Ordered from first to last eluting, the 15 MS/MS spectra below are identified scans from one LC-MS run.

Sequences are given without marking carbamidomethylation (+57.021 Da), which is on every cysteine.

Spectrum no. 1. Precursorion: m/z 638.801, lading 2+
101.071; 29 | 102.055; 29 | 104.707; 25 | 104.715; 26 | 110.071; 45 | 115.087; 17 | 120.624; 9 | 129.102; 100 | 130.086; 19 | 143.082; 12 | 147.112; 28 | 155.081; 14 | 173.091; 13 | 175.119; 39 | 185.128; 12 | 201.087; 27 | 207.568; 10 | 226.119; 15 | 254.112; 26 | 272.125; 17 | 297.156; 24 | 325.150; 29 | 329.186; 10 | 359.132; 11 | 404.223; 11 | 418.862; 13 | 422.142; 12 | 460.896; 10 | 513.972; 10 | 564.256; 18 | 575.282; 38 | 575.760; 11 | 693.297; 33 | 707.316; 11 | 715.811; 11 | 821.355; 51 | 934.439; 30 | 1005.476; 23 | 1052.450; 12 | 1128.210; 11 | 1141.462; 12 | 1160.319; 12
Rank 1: EAAALQECTQR [confident, 99%]
Fragment matches: 101.071 -> Q immonium, 102.055 -> a1, 173.091 -> a2, 175.119 -> y1, 201.087 -> b2, 254.112 -> b3-18, 272.125 -> b3, 325.150 -> b4-18, 404.223 -> y3, 564.256 -> y4, 693.297 -> y5, 821.355 -> y6, 934.439 -> y7, 1005.476 -> y8

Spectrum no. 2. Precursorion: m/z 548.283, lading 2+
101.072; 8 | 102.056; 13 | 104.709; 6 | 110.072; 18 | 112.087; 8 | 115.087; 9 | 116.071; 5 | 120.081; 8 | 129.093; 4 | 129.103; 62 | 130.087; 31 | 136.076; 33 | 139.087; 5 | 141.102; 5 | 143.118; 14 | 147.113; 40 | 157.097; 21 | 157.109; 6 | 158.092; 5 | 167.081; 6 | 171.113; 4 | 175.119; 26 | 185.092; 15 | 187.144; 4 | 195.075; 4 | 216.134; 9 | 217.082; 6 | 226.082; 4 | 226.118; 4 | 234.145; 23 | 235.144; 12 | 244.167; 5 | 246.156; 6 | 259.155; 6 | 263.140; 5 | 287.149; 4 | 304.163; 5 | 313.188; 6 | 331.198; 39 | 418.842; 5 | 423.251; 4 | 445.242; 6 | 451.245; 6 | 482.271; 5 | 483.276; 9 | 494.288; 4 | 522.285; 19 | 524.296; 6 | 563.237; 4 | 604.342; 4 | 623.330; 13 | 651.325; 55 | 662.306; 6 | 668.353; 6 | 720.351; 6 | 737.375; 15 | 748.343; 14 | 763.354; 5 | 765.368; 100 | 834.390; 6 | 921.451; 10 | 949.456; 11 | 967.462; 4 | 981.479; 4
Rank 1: RFFAENPSK [confident, 99%]
Fragment matches: 102.056 -> E immonium, 112.087 -> R-17 immonium, 120.081 -> F immonium, 129.103 -> y1-18, 130.087 -> y1-17, 147.113 -> y1, 157.097 -> PS-28 internal, 167.081 -> PS-18 internal, 185.092 -> PS internal, 216.134 -> y2-18, 234.145 -> y2, 287.149 -> b2-17, 313.188 -> y3-18, 331.198 -> y3, 423.251 -> a3, 445.242 -> y4, 451.245 -> b3, 494.288 -> a4, 522.285 -> b4, 623.330 -> a5, 651.325 -> b5, 737.375 -> a6, 748.343 -> b6-17, 765.368 -> b6, 921.451 -> y8-18, 949.456 -> b8

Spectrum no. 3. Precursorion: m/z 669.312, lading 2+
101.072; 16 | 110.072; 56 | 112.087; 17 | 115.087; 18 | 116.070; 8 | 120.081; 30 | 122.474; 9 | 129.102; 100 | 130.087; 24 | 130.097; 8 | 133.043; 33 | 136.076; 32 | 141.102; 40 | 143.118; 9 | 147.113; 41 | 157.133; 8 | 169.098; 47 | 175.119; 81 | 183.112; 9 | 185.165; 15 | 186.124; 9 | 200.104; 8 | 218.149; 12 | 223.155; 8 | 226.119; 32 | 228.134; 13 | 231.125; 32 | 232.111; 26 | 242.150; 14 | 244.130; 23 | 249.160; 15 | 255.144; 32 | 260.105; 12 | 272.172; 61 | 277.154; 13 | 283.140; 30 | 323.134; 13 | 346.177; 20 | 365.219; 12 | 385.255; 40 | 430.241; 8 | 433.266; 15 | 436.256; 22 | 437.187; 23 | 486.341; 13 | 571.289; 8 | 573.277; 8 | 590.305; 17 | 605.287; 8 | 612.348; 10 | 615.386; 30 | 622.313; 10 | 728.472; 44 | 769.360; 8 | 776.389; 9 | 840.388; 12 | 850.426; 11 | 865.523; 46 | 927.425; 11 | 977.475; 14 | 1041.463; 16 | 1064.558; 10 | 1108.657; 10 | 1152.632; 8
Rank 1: GAPANSAM[+15.9949]ADAFAK [confident, 99%]
Fragment matches: 101.072 -> a2, 120.081 -> F immonium, 129.102 -> y1-18, 130.087 -> y1-17, 147.113 -> y1, 218.149 -> y2, 226.119 -> b3, 365.219 -> y3, 436.256 -> y4, 605.287 -> y12(2+), 622.313 -> y6, 769.360 -> y7, 840.388 -> y8, 927.425 -> y9, 977.475 -> y10-64, 1041.463 -> y10
Another precursor seems to contribute: INDKHIEVIVR (2+), giving 175.119 -> y1, 228.134 -> b2, 486.341 -> y4, 615.386 -> y5, 728.472 -> y6, 865.523 -> y7

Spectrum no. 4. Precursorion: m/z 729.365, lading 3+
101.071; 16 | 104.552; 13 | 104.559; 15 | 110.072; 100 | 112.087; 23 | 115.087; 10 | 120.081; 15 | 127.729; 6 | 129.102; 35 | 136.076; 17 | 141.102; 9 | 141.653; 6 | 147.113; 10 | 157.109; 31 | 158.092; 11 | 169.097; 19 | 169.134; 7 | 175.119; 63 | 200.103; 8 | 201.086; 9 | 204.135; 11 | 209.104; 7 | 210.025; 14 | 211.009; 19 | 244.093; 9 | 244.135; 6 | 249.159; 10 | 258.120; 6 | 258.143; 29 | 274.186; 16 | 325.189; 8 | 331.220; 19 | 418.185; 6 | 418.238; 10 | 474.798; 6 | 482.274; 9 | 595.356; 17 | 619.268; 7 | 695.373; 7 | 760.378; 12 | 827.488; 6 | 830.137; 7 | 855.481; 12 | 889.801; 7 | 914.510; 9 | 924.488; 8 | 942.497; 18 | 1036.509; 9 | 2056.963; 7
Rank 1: RPVEIPYSHASMQTEERR [fairly confident, 90%]
Fragment matches: 101.071 -> Q immonium, 110.072 -> H immonium, 112.087 -> R-17 immonium, 136.076 -> Y immonium, 157.109 -> y1-18, 158.092 -> y1-17, 175.119 -> y1, 331.220 -> y2, 482.274 -> b4, 595.356 -> b5, 855.481 -> b7, 914.510 -> a8, 924.488 -> b8-18, 942.497 -> b8

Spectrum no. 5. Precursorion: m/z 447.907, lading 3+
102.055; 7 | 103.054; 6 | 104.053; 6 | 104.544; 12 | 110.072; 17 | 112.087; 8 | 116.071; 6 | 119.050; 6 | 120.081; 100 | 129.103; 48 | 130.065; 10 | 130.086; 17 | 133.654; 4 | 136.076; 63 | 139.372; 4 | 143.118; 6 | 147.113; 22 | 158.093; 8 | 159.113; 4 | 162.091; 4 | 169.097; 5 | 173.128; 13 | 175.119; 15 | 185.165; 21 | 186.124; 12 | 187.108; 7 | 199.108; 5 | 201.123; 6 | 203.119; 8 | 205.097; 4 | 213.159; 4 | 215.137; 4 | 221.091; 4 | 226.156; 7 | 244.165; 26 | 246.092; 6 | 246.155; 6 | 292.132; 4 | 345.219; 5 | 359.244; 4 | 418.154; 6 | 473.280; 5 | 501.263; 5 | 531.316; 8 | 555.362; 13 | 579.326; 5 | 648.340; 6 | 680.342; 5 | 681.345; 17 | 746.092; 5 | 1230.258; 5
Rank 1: SGKEVFYSVTPK [confident, 99%]
Fragment matches: 102.055 -> E immonium, 120.081 -> F immonium, 129.103 -> y1-18, 130.086 -> y1-17, 136.076 -> Y immonium, 147.113 -> y1, 159.113 -> SV-28 internal, 169.097 -> SV-18 internal, 173.128 -> VT-28 internal, 186.124 -> GK internal, 187.108 -> SV internal, 199.108 -> TP internal, 201.123 -> VT internal, 226.156 -> y2-18, 244.165 -> y2, 345.219 -> y3, 501.263 -> b5, 531.316 -> y5, 648.340 -> b6

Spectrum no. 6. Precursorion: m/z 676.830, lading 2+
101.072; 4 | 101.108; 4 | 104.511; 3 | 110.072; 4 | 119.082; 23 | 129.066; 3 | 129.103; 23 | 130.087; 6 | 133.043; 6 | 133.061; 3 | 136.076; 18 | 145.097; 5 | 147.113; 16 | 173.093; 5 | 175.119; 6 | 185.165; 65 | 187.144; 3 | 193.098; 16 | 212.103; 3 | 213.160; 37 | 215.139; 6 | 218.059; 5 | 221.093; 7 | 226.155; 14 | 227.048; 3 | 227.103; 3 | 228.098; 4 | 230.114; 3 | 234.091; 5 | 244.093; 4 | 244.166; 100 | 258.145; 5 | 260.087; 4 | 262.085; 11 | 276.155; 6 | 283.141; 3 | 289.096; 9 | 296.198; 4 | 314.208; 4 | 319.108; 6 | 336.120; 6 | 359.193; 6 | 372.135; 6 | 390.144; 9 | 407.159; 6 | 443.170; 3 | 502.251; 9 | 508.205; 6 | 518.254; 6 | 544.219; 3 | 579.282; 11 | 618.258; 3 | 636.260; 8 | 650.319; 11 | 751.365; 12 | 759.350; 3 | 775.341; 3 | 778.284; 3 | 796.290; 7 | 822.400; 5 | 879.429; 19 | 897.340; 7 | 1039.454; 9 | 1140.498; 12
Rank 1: VLTCGATAGYDPK [confident, 99%]
Fragment matches: 101.072 -> GA-28 internal, 101.108 -> K immonium, 129.066 -> GA internal, 129.103 -> y1-18, 130.087 -> y1-17, 133.043 -> C(cam) immonium, 136.076 -> Y immonium, 145.097 -> AT-28 internal, 147.113 -> y1, 173.093 -> AT internal, 185.165 -> a2, 187.144 -> LT-28 internal, 193.098 -> GY-28 internal, 212.103 -> GAT-18 internal, 213.160 -> b2, 215.139 -> LT internal, 218.059 -> CG internal, 221.093 -> GY internal, 226.155 -> y2-18, 230.114 -> GAT internal, 234.091 -> TC-28 internal, 244.166 -> y2, 262.085 -> TC internal, 289.096 -> CGA internal, 296.198 -> b3-18, 314.208 -> b3, 319.108 -> TCG internal, 336.120 -> GYD internal, 359.193 -> y3, 390.144 -> TCGA internal, 407.159 -> AGYD internal, 579.282 -> y5, 650.319 -> y6, 751.365 -> y7, 822.400 -> y8, 879.429 -> y9, 1039.454 -> y10, 1140.498 -> y11

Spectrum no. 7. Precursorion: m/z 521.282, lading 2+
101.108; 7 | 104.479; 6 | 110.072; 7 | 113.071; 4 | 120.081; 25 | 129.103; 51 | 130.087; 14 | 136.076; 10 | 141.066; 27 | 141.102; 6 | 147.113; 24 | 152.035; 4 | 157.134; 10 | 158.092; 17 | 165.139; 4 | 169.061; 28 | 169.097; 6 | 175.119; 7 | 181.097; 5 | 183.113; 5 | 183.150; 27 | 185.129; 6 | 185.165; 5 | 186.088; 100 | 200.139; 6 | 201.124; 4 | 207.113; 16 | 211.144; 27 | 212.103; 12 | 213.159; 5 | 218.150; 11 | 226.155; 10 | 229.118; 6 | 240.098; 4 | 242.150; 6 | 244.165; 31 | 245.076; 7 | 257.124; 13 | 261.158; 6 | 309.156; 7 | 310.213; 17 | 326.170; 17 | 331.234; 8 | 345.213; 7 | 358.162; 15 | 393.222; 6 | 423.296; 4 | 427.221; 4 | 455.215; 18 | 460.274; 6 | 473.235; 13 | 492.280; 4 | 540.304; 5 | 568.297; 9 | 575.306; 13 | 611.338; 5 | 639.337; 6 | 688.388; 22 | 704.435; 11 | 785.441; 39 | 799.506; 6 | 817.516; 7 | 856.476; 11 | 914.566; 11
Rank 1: ANAPLDELAK [confident, 99%]
Fragment matches: 101.108 -> K immonium, 129.103 -> y1-18, 130.087 -> y1-17, 147.113 -> y1, 158.092 -> a2, 169.061 -> b2-17, 186.088 -> b2, 200.139 -> y2-18, 201.124 -> y2-17, 218.150 -> y2, 240.098 -> b3-17, 257.124 -> b3, 326.170 -> PLD internal, 331.234 -> y3, 358.162 -> LDE internal, 393.222 -> y7(2+), 455.215 -> PLDE internal, 460.274 -> y4, 568.297 -> PLDEL internal, 575.306 -> y5, 639.337 -> PLDELA internal, 688.388 -> y6, 785.441 -> y7, 856.476 -> y8
Another precursor seems to contribute: KPLVIFTPK (2+), giving 226.155 -> b2, 244.165 -> y2, 345.213 -> y3, 492.280 -> y4, 704.435 -> y6, 799.506 -> b7, 817.516 -> y7, 914.566 -> y8

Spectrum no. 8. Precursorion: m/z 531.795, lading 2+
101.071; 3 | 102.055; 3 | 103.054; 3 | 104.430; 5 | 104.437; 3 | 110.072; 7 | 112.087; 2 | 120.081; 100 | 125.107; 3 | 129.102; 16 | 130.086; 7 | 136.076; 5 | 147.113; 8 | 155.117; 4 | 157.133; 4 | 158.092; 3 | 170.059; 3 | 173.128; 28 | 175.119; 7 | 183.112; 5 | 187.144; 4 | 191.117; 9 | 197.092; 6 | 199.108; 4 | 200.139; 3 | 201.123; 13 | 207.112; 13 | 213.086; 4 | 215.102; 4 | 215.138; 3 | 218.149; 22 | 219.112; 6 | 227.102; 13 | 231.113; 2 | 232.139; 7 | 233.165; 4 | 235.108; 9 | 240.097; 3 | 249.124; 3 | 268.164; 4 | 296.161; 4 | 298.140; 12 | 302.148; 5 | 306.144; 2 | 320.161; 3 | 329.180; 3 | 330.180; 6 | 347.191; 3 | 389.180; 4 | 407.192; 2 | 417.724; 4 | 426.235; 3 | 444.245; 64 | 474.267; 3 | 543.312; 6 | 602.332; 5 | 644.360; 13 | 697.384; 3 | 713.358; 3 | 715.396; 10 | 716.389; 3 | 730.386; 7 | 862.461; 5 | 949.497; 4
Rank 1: LSFATVPEAK [confident, 99%]
Fragment matches: 102.055 -> E immonium, 120.081 -> F immonium, 129.102 -> y1-18, 130.086 -> y1-17, 147.113 -> y1, 173.128 -> a2, 183.112 -> b2-18, 191.117 -> FA-28 internal, 199.108 -> PE-28 internal, 200.139 -> y2-18, 201.123 -> b2, 207.112 -> SF-28 internal, 218.149 -> y2, 219.112 -> FA internal, 227.102 -> PE internal, 235.108 -> SF internal, 298.140 -> PEA internal, 302.148 -> FAT-18 internal, 306.144 -> SFA internal, 320.161 -> FAT internal, 329.180 -> y3-18, 330.180 -> b3-18, 347.191 -> y3, 407.192 -> SFAT internal, 426.235 -> y4-18, 444.245 -> y4, 543.312 -> y5, 644.360 -> y6, 697.384 -> y7-18, 715.396 -> y7, 716.389 -> b7, 862.461 -> y8, 949.497 -> y9

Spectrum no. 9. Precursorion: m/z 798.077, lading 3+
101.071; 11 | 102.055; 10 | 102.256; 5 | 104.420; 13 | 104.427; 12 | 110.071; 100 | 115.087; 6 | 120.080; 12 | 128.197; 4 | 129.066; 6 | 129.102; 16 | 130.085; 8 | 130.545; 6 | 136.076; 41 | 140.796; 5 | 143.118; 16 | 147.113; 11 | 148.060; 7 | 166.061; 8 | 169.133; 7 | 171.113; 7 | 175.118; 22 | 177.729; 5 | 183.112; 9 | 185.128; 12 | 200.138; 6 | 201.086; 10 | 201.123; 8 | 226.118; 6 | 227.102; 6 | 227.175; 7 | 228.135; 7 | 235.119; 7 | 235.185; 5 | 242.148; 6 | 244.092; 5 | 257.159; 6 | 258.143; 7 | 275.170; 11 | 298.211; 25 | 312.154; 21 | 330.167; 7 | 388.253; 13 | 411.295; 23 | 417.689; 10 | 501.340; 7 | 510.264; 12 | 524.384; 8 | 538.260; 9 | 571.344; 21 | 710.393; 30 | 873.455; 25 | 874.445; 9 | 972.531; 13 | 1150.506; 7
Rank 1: VTEAHPWVTYVHVYPHTTVR [fairly confident, 90%]
Fragment matches: 102.055 -> E immonium, 110.071 -> H immonium, 136.076 -> Y immonium, 175.118 -> y1, 183.112 -> b2-18, 201.086 -> EA internal, 201.123 -> b2, 235.119 -> HP internal, 257.159 -> y2-17, 312.154 -> b3-18, 330.167 -> b3, 510.264 -> a5, 538.260 -> b5, 710.393 -> y6, 873.455 -> y7, 972.531 -> y8

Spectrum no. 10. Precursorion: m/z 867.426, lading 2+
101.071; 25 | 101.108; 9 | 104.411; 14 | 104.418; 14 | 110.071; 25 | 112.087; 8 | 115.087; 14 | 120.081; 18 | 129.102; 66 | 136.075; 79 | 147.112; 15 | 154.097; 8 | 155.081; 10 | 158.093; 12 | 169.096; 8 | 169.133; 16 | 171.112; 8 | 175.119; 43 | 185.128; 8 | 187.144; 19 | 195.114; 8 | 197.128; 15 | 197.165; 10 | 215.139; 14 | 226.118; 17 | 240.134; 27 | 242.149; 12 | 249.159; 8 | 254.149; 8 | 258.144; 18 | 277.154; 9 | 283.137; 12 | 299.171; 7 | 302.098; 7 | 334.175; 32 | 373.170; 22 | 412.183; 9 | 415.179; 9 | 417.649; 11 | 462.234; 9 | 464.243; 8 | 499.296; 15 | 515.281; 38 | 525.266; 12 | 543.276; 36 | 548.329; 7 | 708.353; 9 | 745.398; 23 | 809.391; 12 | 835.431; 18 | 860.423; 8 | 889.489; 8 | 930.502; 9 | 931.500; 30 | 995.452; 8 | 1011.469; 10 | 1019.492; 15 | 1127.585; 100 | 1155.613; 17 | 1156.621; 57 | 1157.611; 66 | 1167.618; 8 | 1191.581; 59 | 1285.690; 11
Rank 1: KEDGLPVADM[+15.9949]YPNLR [confident, 99%]
Fragment matches: 101.108 -> a1, 112.087 -> R-17 immonium, 136.075 -> Y immonium, 158.093 -> y1-17, 175.119 -> y1, 240.134 -> b2-18, 258.144 -> b2, 302.098 -> EDG internal, 373.170 -> b3, 412.183 -> b4-18, 415.179 -> EDGL internal, 499.296 -> y4, 515.281 -> a5, 525.266 -> b5-18, 543.276 -> b5, 745.398 -> y6-64, 809.391 -> y6, 835.431 -> prec-64(2+), 860.423 -> y7-64, 995.452 -> y8, 1127.585 -> y10-64, 1191.581 -> y10

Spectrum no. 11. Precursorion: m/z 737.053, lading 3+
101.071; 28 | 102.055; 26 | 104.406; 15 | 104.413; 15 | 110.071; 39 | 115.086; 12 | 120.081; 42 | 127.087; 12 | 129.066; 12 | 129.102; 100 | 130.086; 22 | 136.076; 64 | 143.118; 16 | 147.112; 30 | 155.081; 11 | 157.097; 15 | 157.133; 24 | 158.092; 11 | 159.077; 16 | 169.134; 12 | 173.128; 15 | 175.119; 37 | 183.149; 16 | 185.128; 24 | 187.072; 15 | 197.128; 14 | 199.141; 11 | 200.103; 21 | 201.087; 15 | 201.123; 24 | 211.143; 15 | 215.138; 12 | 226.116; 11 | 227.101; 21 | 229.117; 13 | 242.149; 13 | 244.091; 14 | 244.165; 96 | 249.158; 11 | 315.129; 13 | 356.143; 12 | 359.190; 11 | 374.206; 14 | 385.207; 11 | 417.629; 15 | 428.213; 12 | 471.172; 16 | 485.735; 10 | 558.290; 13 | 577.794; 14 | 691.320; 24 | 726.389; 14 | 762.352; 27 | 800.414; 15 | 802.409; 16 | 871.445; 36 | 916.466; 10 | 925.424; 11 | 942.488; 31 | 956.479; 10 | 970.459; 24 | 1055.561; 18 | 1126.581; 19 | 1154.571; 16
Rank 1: KRGGTPEEDLALAAELQADPK [confident, 99%]
Fragment matches: 101.071 -> Q immonium, 102.055 -> E immonium, 129.102 -> y1-18, 130.086 -> y1-17, 147.112 -> y1, 244.165 -> y2, 315.129 -> QAD internal, 356.143 -> PEE internal, 359.190 -> y3, 385.207 -> LAAE internal, 428.213 -> b8(2+), 471.172 -> PEED internal, 485.735 -> b9(2+), 558.290 -> y5, 577.794 -> b11(2+), 726.389 -> b7, 800.414 -> y7, 871.445 -> y8, 942.488 -> y9, 970.459 -> b9, 1055.561 -> y10, 1126.581 -> a11, 1154.571 -> b11

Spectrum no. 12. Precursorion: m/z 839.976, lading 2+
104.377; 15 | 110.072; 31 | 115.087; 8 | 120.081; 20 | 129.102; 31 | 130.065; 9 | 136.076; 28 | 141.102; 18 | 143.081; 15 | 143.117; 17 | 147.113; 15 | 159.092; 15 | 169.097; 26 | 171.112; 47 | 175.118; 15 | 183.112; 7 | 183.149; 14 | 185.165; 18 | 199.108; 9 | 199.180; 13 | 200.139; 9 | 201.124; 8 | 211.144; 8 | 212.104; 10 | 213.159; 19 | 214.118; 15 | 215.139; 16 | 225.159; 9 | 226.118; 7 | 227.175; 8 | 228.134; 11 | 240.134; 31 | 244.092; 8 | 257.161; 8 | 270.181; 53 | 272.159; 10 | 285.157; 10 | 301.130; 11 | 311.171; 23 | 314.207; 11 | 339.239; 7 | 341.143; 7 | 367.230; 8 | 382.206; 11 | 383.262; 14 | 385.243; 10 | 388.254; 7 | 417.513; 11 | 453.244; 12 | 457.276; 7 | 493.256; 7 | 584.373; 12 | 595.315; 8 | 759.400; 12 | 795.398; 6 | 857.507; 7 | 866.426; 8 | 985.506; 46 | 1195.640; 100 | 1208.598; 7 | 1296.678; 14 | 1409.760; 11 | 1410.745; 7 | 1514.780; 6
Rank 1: AVVLTPLPENAAASVAR [fairly confident, 90%]
Fragment matches: 143.117 -> a2, 171.112 -> b2, 175.118 -> y1, 214.118 -> AAA internal, 270.181 -> b3, 314.207 -> VLT internal, 341.143 -> PEN internal, 383.262 -> b4, 493.256 -> y10(2+), 759.400 -> y8, 985.506 -> y10, 1195.640 -> y12, 1296.678 -> y13, 1409.760 -> y14

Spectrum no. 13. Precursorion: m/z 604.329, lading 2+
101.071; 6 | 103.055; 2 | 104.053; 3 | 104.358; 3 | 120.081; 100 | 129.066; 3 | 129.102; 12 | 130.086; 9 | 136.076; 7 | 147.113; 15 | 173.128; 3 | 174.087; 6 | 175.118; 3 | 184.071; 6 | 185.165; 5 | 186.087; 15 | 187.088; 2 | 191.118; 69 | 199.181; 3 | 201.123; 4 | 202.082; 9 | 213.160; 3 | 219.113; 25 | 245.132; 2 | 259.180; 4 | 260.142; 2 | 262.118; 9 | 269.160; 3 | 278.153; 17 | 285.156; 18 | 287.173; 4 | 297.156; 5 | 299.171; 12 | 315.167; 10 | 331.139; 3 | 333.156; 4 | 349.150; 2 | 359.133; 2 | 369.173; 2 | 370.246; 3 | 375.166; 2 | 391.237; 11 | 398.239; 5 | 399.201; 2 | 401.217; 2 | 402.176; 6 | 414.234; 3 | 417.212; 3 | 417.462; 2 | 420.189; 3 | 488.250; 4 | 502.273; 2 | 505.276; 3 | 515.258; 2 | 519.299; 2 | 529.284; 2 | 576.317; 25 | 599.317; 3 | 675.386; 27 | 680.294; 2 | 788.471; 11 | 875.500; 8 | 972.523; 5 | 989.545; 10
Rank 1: AFNSLVGQIMK [confident, 99%]
Fragment matches: 101.071 -> Q immonium, 104.053 -> M immonium, 120.081 -> F immonium, 129.102 -> y1-18, 130.086 -> y1-17, 147.113 -> y1, 173.128 -> SL-28 internal, 174.087 -> NS-28 internal, 184.071 -> NS-18 internal, 185.165 -> LV-28 internal, 186.087 -> GQ internal, 191.118 -> a2, 201.123 -> SL internal, 202.082 -> NS internal, 213.160 -> LV internal, 219.113 -> b2, 245.132 -> IM internal, 260.142 -> y2-18, 262.118 -> FN internal, 278.153 -> y2, 285.156 -> VGQ internal, 297.156 -> NSL-18 internal, 299.171 -> GQI internal, 315.167 -> NSL internal, 331.139 -> FNS-18 internal, 333.156 -> b3, 349.150 -> FNS internal, 391.237 -> y3, 398.239 -> LVGQ internal, 402.176 -> b4-18, 414.234 -> NSLV internal, 420.189 -> b4, 502.273 -> y4-17, 515.258 -> b5-18, 519.299 -> y4, 576.317 -> y5, 675.386 -> y6, 788.471 -> y7, 875.500 -> y8, 972.523 -> y9-17, 989.545 -> y9

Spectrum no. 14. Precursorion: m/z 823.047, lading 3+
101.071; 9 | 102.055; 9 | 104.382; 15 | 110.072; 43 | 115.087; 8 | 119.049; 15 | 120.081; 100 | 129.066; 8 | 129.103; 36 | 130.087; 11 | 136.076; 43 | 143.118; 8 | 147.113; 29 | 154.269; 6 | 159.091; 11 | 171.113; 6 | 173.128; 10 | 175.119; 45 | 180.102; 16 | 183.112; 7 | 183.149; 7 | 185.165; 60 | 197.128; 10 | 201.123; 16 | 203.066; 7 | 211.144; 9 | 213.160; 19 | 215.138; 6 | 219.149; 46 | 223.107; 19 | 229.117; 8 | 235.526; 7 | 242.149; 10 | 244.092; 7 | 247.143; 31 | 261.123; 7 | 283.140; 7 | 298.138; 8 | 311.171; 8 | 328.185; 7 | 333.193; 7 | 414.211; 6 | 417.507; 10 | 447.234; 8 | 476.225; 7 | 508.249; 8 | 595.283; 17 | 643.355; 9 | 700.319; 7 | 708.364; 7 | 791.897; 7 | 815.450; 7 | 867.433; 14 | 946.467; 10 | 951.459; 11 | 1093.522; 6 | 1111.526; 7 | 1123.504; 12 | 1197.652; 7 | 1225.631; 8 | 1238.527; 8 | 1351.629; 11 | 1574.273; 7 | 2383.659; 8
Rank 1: FVLM[+15.9949]NTEGHALDGDGGELSFADR [fairly confident, 90%]
Fragment matches: 102.055 -> E immonium, 110.072 -> H immonium, 120.081 -> F immonium, 175.119 -> y1, 219.149 -> a2, 244.092 -> GGE internal, 247.143 -> b2, 476.225 -> y9(2+), 508.249 -> y4, 595.283 -> y5, 708.364 -> y6, 951.459 -> y9, 1123.504 -> y11, 1238.527 -> y12, 1351.629 -> y13

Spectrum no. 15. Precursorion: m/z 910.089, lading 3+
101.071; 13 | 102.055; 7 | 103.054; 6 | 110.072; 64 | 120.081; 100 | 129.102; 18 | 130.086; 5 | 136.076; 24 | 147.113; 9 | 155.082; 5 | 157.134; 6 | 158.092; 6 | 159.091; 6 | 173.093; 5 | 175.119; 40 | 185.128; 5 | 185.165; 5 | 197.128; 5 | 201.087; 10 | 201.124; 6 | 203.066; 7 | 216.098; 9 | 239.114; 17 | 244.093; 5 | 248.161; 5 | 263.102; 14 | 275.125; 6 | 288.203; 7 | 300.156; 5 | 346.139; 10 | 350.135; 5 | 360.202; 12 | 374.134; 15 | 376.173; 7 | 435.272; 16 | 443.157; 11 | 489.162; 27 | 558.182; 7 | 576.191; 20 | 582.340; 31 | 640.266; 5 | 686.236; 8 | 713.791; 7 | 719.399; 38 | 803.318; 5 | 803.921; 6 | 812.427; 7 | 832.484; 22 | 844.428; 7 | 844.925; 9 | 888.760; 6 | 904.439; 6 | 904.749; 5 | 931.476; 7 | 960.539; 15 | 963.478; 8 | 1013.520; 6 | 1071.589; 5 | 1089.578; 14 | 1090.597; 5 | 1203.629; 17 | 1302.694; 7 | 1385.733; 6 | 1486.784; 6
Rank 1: [-17.0265]-QDFDSQVTHHTM[+15.9949]VNEQLHFFLR [confident, 99%]
Fragment matches: 101.071 -> Q immonium, 102.055 -> E immonium, 110.072 -> H immonium, 120.081 -> F immonium, 158.092 -> y1-17, 175.119 -> y1, 201.124 -> VT internal, 203.066 -> DS internal, 216.098 -> SQ internal, 239.114 -> TH internal, 244.093 -> NE internal, 263.102 -> DF internal, 275.125 -> HH internal, 288.203 -> y2, 346.139 -> a3, 350.135 -> FDS internal, 360.202 -> y5(2+), 374.134 -> b3, 376.173 -> THH internal, 435.272 -> y3, 489.162 -> b4, 558.182 -> b5-18, 576.191 -> b5, 582.340 -> y4, 640.266 -> b11(2+), 686.236 -> b6-18, 713.791 -> b12(2+), 719.399 -> y5, 803.318 -> b7, 812.427 -> y13-64(2+), 832.484 -> y6, 844.428 -> y13(2+), 844.925 -> y13(2+) M+1, 888.760 -> prec-64(3+), 904.439 -> y14-17(2+), 931.476 -> y15-64(2+), 960.539 -> y7, 963.478 -> y15(2+), 1089.578 -> y8, 1203.629 -> y9, 1302.694 -> y10, 1385.733 -> y11-64, 1486.784 -> y12-64

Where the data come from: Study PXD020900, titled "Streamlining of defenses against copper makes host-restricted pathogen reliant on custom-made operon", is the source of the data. Sample origin: Bordetella bronchiseptica. Proteins were proteolysed with trypsin. Run on Q Exactive.